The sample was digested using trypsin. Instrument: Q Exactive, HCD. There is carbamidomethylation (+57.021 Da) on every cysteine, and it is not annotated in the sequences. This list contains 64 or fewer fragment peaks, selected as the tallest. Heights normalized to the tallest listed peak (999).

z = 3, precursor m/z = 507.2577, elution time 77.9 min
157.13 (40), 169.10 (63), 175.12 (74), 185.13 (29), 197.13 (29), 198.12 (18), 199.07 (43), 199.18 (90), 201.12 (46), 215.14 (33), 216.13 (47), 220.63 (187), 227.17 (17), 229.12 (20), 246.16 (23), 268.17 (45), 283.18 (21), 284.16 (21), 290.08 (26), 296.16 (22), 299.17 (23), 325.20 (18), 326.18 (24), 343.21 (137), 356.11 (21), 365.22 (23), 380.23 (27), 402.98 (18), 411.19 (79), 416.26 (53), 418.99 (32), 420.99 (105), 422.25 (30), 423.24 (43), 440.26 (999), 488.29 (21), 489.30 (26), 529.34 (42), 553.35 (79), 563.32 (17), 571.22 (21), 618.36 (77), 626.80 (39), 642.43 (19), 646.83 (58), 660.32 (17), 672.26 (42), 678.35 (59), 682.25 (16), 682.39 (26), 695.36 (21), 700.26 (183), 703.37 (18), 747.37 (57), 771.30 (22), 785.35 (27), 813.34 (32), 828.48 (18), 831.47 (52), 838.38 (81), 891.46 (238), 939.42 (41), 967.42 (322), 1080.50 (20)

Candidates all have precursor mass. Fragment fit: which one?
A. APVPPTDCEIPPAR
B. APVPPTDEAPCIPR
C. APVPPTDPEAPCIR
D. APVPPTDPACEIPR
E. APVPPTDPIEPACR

A; APVPPTDCEIPPAR.

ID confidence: confident, 99%
Ions assigned: 169.10 b2, 175.12 y1, 197.13 internal-PV, 220.63 y4++, 246.16 y2, 268.17 b3, 290.08 internal-CE, 296.16 internal-PPT, 325.20 y3-H2O, 326.18 y3-NH3, 343.21 y3, 365.22 b4, 411.19 internal-PPTD, 422.25 y4-H2O, 423.24 y4-NH3, 440.26 y4, 553.35 y5, 563.32 b6, 571.22 internal-PPTDC, 626.80 y11++, 678.35 b7, 682.39 y6, 700.26 internal-PPTDCE, 838.38 b8, 939.42 a9, 967.42 b9, 1080.50 b10